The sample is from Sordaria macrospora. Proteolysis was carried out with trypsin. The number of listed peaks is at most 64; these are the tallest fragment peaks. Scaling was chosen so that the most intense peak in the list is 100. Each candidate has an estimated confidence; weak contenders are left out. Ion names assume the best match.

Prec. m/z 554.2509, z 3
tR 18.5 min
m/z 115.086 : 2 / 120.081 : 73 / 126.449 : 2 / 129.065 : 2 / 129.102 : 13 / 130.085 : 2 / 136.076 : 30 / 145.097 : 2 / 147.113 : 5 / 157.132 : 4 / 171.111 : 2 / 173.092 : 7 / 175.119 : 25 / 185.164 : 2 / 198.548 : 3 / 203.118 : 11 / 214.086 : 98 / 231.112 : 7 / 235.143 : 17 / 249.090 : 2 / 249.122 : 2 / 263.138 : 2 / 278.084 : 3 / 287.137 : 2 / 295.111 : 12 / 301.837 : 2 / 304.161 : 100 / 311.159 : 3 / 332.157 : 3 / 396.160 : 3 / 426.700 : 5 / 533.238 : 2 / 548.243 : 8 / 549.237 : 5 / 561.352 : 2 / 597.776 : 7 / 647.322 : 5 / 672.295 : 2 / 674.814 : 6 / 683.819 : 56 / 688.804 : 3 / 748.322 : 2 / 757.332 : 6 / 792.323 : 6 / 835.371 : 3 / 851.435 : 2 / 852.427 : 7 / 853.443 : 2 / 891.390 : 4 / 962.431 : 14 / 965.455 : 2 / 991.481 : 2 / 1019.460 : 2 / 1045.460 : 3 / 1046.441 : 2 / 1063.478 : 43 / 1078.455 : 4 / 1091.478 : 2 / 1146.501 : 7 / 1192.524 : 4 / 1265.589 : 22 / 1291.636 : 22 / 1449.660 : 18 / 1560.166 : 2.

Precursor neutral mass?
It comes to 1659.731 Da, via (m/z − 1.00728) × 3.

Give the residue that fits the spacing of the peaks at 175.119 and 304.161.
The gap is 129.042, which matches glutamate (E), residue mass 129.043.

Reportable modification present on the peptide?
Yes, it carries oxidation on M2.

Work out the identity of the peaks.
{"120.081": "Imm-F", "136.076": "Imm-Y", "145.097": "internal TA-CO", "171.111": "internal AV", "173.092": "internal TA", "175.119": "y1", "231.112": "b2-CH4SO", "249.090": "internal M(ox)T", "287.137": "y2-NH3", "295.111": "b2", "304.161": "y2", "332.157": "b3-CH4SO", "396.160": "b3", "426.700": "y6²⁺", "548.243": "y8²⁺", "549.237": "internal YRND", "597.776": "y9²⁺", "674.814": "y11-H2O²⁺", "683.819": "y11²⁺", "757.332": "y12²⁺", "792.323": "b7-NH3", "835.371": "y6-NH3", "1078.455": "y8-NH3", "1265.589": "y10", "1449.660": "y12-CH4SO"}

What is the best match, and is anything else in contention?
FM(ox)TAVNEYRNDER
Probability: 0.99

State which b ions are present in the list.
b2 and b3.

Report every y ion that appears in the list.
y1, y2, y6, y8, y9, y10, y11 and y12.